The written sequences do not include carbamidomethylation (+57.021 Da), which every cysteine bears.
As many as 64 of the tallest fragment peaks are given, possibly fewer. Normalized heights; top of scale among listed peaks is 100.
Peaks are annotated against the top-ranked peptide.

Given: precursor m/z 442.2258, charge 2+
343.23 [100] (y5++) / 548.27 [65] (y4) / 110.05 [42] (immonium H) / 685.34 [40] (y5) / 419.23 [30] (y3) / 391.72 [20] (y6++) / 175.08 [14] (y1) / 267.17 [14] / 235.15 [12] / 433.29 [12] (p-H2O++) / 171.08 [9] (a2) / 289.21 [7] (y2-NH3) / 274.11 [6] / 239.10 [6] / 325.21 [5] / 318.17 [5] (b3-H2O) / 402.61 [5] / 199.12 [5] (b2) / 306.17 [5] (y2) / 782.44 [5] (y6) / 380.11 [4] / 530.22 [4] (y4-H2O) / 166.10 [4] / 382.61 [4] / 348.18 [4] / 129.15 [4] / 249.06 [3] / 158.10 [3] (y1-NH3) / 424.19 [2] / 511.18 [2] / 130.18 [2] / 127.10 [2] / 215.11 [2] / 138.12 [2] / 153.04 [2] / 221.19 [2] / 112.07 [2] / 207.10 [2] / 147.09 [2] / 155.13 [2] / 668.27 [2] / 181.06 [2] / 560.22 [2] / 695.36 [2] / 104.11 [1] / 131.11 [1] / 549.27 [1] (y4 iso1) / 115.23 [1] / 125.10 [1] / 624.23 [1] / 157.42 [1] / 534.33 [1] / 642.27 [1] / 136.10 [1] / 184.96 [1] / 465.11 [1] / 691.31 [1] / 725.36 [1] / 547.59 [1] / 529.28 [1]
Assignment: TPHEIMR
Reliability: 99%
Elemental formula: C37H62N12O11S; Mass error: -1.3 ppm; Share of listed intensity explained: 75%; Backbone bonds with an ion: 6 of 6

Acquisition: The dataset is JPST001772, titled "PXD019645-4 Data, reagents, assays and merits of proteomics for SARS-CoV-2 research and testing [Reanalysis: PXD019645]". The proteins underwent trypsin digestion. The instrument used was Orbitrap Fusion Lumos. Expect fragment mass errors of up to 0.5 m/z.